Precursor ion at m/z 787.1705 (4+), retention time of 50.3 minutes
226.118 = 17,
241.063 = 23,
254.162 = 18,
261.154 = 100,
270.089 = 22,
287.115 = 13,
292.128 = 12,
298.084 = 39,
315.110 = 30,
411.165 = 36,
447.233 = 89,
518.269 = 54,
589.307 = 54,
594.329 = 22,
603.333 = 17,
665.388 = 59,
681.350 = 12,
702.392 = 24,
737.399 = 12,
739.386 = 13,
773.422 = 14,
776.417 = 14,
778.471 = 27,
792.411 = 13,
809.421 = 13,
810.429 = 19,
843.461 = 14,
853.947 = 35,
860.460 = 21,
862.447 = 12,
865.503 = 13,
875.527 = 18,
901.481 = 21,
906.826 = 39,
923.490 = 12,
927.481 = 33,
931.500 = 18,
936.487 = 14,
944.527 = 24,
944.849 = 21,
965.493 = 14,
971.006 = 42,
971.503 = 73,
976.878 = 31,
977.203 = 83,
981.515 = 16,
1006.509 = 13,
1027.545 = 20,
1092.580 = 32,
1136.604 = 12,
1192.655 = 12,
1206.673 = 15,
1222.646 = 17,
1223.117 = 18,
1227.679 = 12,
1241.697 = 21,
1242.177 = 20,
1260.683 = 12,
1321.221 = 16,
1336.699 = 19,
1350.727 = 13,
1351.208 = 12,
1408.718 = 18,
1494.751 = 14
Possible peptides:
* (+57.02)-C(+57.02)PLPRPWKLSFSYGRALQASALAAWGGK (80%)
* another sequence or form (20%)
Peak annotations: 261.154 y3, 447.233 y4, 971.503 y19^2 iso1, 665.388 PRPWK internal, 518.269 y5, 589.307 y6, 971.006 y19^2, 906.826 y25^3, 853.947 y17^2, 927.481 y18^2, 1092.580 b8, 976.878 y27^3, 315.110 b2, 778.471 PRPWKL internal, 702.392 y7, 944.527 y26^3, 594.329 b9-H2O^2, 860.460 y9, 1027.545 y20^2, 810.429 y16^2, 254.162 PR internal, 931.500 y10, 1222.646 b21^2, 603.333 b9^2, 981.515 b26^3, 773.422 y8, 1350.727 y25-H2O^2, 287.115 a2, 681.350 b5, 1351.208 y25-NH3^2

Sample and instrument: The sample: genotype: wild type. Protein cleavage by trypsin. Fragmentation type: HCD.